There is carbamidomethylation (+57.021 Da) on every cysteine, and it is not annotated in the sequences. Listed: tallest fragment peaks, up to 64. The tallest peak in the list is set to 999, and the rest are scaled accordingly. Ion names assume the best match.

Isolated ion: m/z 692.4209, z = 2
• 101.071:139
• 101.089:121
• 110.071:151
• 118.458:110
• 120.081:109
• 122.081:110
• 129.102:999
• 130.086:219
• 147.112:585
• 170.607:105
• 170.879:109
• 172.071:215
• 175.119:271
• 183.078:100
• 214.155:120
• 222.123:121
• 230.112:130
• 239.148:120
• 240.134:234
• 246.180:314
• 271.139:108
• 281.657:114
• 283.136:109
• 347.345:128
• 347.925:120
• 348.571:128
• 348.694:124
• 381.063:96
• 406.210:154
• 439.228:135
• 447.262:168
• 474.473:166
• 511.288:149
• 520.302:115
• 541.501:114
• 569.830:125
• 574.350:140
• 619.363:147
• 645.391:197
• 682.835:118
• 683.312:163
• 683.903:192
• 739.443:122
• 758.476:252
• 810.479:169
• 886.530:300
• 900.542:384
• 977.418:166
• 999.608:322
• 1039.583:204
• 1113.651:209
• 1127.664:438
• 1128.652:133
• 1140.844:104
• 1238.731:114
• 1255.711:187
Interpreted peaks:
147.11: y1
246.18: y2
574.35: y5
645.39: y6
758.48: y7
886.53: y8
999.61: y9
1127.66: y10
739.44: b6
810.48: b7
1039.58: b9
569.83: b10++
619.36: b11++
129.10: y1-H2O
130.09: y1-NH3
239.15: b2-H2O
240.13: b2-NH3
447.26: b8-H2O++
511.29: b9-H2O++
683.90: precursor-NH3++
230.11: int. TQ
101.07: Q immonium
Call: KQQIQLATQVVK
Confidence: 0.99
Modifications: none | Bonds covered: 9 of 11 | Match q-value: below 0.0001 | Taxon: Marchantia polymorpha | Order not shown by the fragments: K1-Q2, T8-Q9

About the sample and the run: This one is from Marchantia polymorpha. Recorded for this sample: run type: fraction series; material: thallus with rhizoids; pooled conditions: Tak-1, Tak-2, Mpfer-1, Mpmri-1; extract: strong cation exchange fractionation; fraction: SCX fraction 8. Proteins were digested with trypsin. Measured on Q Exactive Plus (HCD).